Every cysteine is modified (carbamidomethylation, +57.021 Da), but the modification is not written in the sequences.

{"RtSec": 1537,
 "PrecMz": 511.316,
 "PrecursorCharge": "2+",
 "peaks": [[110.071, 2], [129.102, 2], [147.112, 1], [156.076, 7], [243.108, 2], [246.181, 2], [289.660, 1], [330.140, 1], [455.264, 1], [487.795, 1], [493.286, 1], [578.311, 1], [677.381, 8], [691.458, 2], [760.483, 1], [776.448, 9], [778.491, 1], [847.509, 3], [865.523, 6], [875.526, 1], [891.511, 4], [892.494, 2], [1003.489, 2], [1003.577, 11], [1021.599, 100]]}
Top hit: RLNGHVVVK
Confidence in the match: firm, 99%
Alternatives: nothing close
Mods: none; Matched intensity: 19%; Bonds covered: 5 of 8; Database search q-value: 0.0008; Source protein: Malectin (MLEC, Q14165); Position in protein: 143-151; Taxon: Homo sapiens; Neutral mass: 1020.617 Da; Order taken from the database: L2-H5
Annotation: 110.071: imm(H), 129.102: y1-H2O, 147.112: y1, 246.181: y2, 289.660: b5 2+, 578.311: b5, 677.381: b6, 776.448: b7, 865.523: y8, 875.526: b8
Likely co-fragmented peptide: KPRVPLSSH (2+), giving 156.076: y1, 243.108: y2, 330.140: y3, 691.458: b6, 778.491: b7, 892.494: y8

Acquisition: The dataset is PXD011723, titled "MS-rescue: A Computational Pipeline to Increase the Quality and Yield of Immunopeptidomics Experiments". The sample was taken from Homo sapiens. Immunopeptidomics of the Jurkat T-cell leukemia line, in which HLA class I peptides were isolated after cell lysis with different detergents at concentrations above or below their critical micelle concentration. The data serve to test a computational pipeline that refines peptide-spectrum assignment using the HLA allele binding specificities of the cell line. Sample conditions: strain: Jurkat; material: cells; health: T-cell acute lymphoblastic leukemia; treatment: lysis with sodium deoxycholate; dose: 0.25% (w/v); extract: HLA class I immunoprecipitation (W6/32); fraction: pooled odd fractions. Protease digestion: not performed. Spectra from Orbitrap Fusion Lumos.